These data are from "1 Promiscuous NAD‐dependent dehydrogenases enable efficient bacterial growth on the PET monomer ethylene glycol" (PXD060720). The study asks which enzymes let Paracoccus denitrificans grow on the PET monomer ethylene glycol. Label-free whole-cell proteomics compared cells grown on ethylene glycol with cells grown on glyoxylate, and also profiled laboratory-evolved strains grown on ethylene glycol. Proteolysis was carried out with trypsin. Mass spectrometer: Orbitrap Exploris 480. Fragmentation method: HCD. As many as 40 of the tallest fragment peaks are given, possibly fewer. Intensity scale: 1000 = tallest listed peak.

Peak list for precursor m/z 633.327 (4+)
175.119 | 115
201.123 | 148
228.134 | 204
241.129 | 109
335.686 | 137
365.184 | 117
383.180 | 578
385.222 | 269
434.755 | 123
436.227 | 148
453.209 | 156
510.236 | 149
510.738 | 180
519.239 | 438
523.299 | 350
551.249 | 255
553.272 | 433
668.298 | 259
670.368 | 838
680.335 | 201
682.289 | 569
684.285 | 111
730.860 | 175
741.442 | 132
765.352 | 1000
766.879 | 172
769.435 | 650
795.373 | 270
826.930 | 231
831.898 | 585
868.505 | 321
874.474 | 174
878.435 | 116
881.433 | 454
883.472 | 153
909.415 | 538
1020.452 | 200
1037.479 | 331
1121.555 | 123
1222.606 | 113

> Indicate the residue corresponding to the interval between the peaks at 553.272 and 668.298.
The gap is 115.026, which matches aspartate (D), residue mass 115.027.

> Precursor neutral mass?
Take the m/z, subtract 1.00728, multiply what remains by 4, and you get 2529.279 Da.

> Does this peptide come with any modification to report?
None.

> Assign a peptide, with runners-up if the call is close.
TRPPAFVVMATHTDKLPDSYQR - 0.99

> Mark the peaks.
175.119 → y1
553.272 → y4
668.298 → y5
765.352 → y6
383.180 → y6++
878.435 → y7
1121.555 → y9
1222.606 → y10
680.335 → y11++
730.860 → y12++
831.898 → y14++
881.433 → y15++
523.299 → b5
670.368 → b6
335.686 → b6++
769.435 → b7
385.222 → b7++
868.505 → b8
434.755 → b8++
826.930 → b15++
883.472 → b16++
241.129 → b2-NH3
874.474 → b16-H2O++
741.442 → a7
Another precursor seems to contribute: GGIQNLMDASMK/2 at m/z 632.80, with b3 228.134, y3 365.184, y5 551.249, y6 682.289, y7 795.373, y8 909.415, y9 1037.479